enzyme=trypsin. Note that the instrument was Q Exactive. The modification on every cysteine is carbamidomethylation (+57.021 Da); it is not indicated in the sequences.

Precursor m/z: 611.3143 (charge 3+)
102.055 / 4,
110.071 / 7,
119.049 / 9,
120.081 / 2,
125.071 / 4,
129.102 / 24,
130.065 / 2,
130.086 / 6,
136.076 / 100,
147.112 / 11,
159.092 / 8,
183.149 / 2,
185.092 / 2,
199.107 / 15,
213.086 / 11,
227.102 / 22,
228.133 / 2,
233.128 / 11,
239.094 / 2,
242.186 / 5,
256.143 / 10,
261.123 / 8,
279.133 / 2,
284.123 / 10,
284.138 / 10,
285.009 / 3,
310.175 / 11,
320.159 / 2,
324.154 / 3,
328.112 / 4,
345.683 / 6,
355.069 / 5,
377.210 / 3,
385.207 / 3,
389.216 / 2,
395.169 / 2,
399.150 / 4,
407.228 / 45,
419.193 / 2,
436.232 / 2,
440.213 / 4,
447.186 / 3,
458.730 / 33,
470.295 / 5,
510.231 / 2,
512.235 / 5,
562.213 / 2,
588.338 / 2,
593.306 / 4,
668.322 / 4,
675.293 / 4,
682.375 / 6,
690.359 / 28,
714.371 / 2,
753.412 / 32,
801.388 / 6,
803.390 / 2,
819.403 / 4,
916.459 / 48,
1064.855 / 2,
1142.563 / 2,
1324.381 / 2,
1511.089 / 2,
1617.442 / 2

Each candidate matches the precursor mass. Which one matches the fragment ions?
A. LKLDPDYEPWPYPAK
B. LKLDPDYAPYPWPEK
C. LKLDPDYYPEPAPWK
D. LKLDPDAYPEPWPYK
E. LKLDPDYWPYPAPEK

(D)
Matches (b and y ions) = 4 for A, 7 for B, 4 for C, 15 for D and 4 for E.

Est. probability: 99%
Fragment assignments: immonium E 102.055, y1-H2O 129.102, y1-NH3 130.086, immonium Y 136.076, y1 147.112, immonium W 159.092, internal DP-CO 185.092, internal PE-CO 199.107, internal DP 213.086, internal PE 227.102, internal YP-CO 233.128, b2 242.186, internal PW-CO 256.143, internal YP 261.123, internal PDA 284.123, internal PW 284.138, y2 310.175, internal PEP 324.154, internal DPD 328.112, y5^2+ 345.683, b7^2+ 377.210, y3-H2O 389.216, internal DPDA 399.150, y3 407.228, internal PDAY 447.186, y7^2+ 458.730, b4 470.295, internal PEPW 510.231, y4 593.306, b6 682.375, y5 690.359, b7 753.412, y6-H2O 801.388, y6 819.403, y7 916.459, b10 1142.563